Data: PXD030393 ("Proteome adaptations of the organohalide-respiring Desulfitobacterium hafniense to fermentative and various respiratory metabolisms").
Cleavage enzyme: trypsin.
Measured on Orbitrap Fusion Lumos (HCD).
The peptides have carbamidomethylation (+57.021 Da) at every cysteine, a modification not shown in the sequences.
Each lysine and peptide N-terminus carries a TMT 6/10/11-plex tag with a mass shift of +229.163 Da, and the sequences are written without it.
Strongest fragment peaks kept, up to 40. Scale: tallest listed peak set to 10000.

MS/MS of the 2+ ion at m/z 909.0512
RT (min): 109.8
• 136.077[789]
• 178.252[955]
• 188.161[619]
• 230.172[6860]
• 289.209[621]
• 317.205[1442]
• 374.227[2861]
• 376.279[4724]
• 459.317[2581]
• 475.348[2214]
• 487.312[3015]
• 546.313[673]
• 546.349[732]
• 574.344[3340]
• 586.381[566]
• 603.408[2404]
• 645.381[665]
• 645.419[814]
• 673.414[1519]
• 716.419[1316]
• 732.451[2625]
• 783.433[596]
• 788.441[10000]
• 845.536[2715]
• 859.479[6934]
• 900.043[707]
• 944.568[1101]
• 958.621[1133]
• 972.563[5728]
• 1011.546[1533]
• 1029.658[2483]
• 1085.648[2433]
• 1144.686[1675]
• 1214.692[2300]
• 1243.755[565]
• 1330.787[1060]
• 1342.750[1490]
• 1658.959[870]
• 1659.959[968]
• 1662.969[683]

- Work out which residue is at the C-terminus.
  Lysine, K.

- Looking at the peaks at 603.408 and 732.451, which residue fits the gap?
  Between the peaks lies a gap of 129.043, matching glutamate (E), for which the residue mass is 129.043.

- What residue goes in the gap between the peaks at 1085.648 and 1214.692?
  The distance between the peaks is 129.044, which fits the residue mass of glutamate (E), 129.043.

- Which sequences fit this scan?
  SGISVDAIIEQVK - 99%

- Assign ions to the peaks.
    788.441 b6
  859.479 b7
  230.172 whole tag
  972.563 b8
  376.279 y1
  574.344 b4
  487.312 b3
  374.227 b2
  845.536 y5
  732.451 y4
  459.317 a3
  1029.658 y7
  1085.648 b9
  603.408 y3
  1214.692 b10
  475.348 y2
  1144.686 y8
  673.414 b5
  1342.750 b11
  317.205 b1
  958.621 y6
  944.568 a8
  1330.787 y10
  645.419 a5
  546.349 a4
  900.043 parent-18^2
  289.209 a1
  586.381 y3-17
  1243.755 y9

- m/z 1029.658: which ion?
  m/z 1029.658: y7, the last 7 residues (AIIEQVK), charge 1+.

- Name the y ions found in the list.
  y1, y2, y3, y4, y5, y6, y7, y8, y9 and y10.